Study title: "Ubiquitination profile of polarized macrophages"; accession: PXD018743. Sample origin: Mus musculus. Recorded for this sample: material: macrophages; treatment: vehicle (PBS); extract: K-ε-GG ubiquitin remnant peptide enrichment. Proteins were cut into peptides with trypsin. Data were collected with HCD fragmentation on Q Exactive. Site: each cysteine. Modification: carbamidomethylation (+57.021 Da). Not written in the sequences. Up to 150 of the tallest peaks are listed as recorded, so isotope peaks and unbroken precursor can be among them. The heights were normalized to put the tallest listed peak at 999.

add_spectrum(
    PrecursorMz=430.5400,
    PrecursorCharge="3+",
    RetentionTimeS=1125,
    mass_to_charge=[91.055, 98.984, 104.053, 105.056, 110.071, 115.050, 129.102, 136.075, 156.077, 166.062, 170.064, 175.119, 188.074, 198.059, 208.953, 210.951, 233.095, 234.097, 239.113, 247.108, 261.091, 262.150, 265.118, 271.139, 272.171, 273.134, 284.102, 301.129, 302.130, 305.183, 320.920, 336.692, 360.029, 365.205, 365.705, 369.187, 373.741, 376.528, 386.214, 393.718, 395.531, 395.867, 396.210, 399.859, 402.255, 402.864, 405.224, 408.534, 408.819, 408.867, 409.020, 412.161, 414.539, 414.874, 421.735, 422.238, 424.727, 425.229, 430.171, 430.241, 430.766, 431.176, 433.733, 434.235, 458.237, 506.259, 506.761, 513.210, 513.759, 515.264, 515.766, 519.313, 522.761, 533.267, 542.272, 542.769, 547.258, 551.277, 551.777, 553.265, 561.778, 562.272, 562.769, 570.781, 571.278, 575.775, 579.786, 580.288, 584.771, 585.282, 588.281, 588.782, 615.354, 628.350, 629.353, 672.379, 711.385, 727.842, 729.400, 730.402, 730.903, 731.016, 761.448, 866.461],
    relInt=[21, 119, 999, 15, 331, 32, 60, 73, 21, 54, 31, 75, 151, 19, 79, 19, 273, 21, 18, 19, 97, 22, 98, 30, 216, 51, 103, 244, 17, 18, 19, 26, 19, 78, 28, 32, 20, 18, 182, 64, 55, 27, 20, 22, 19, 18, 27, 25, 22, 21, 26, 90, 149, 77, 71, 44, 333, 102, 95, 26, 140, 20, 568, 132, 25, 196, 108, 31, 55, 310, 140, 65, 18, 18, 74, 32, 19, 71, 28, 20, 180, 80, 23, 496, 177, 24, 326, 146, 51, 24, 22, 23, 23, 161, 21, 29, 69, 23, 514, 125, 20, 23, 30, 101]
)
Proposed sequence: MEYHTK[+114.0429]NPR
ID confidence: 99%
Molecular formula: C54H84N18O17S | Precursor error: -0.1 ppm | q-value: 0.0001 | Protein's organism: Mus musculus | Precursor neutral mass: 1288.598 Da | Order not shown by the fragments: none
Fragment ions: 104.053 -> imm(M); 433.733 -> y6 2+; 729.400 -> y5; 570.781 -> y8-H2O 2+; 424.727 -> y6-H2O 2+; 110.071 -> imm(H); 579.786 -> y8 2+; 515.264 -> y7 2+; 233.095 -> a2; 301.129 -> int(YH); 272.171 -> y2; 506.259 -> y7-H2O 2+; 386.214 -> y3; 571.278 -> y8-H2O 2+ 13C; 628.350 -> y4; 580.288 -> y8 2+ 13C; 515.766 -> y7 2+ 13C; 434.235 -> y6 2+ 13C; 730.402 -> y5 13C; 506.761 -> y7-H2O 2+ 13C; 425.229 -> y6-H2O 2+ 13C; 866.461 -> y6; 261.091 -> b2; 430.171 -> int(EYH); 412.161 -> int(EYH-H2O); 365.205 -> y5 2+; 175.119 -> y1; 136.075 -> imm(Y); 711.385 -> y5-H2O; 273.134 -> int(YH-CO); 369.187 -> y3-NH3; 365.705 -> y5 2+ 13C; 458.237 -> int(TK[+114.0429]N); 234.097 -> a2 13C; 629.353 -> y4 13C; 431.176 -> int(EYH) 13C; 239.113 -> int(HT); 302.130 -> int(YH) 13C; 105.056 -> imm(M) 13C